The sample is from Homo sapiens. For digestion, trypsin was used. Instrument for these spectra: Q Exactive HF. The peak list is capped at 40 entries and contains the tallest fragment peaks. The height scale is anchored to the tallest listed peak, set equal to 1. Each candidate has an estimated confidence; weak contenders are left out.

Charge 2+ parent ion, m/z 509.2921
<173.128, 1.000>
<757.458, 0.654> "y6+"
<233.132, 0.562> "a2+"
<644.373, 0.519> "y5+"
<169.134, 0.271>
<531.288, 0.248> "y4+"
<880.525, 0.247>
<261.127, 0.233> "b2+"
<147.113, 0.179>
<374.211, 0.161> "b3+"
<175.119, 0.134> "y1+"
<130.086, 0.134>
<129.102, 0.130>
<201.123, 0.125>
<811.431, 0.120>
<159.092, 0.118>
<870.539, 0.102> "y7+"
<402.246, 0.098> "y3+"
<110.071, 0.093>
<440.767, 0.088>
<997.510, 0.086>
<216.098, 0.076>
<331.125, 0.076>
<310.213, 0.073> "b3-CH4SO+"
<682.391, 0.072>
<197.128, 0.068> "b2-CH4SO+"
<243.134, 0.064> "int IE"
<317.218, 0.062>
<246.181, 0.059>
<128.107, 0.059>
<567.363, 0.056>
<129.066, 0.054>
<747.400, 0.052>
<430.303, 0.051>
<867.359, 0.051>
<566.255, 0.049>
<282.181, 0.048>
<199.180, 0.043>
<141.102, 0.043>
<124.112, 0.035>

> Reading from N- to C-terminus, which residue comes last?
R, arginine.

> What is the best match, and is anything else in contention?
M[Oxidation]LLIENLR
Certainty: very strong
Runners-up: none close

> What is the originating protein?
Integrin beta-4 (ITGB4, P16144), residues 1282 to 1289.

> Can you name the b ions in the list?
b2 and b3.

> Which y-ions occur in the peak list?
y1, y3, y4, y5, y6 and y7.